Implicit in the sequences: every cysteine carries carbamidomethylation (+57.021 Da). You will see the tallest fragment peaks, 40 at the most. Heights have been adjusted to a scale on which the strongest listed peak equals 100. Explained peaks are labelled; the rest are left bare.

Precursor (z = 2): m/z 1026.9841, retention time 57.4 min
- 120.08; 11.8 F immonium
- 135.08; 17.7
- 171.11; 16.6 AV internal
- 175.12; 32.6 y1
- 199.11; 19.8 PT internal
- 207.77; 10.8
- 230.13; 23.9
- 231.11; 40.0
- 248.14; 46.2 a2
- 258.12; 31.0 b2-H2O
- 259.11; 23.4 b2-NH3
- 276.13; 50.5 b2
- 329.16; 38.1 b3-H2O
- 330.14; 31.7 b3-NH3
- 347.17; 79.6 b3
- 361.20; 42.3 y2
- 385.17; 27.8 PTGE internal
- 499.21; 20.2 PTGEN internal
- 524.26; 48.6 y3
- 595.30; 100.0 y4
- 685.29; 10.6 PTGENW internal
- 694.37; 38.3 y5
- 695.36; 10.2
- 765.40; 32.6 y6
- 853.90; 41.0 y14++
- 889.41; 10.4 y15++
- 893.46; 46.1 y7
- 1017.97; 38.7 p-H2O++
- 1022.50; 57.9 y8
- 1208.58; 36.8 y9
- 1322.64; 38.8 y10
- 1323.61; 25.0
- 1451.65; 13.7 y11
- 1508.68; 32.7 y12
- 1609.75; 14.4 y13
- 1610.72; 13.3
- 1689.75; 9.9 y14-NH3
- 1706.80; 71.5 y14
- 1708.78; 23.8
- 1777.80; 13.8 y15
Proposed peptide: QFAPTGENWEQAVAYWR
Assignment confidence: confident, 99%
Bonds covered: 15 of 16
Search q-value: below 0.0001
Order not shown by the fragments: Q1-F2

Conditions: Proteins were subjected to digestion with trypsin. Instrument: Q Exactive (fragmentation by HCD).